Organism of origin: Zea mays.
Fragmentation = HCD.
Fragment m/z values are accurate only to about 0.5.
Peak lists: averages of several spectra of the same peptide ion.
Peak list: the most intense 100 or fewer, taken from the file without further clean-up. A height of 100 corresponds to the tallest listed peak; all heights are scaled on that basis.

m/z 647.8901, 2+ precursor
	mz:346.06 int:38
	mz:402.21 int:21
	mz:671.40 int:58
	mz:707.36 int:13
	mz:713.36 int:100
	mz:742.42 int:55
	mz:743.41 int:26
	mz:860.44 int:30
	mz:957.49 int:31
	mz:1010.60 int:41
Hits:
  DAVGPLAGVLVGVK - uncertain
Fragment matches:
ion	m/z
y4	402.21
y7	671.40
y8	742.42
y8 isotope	743.41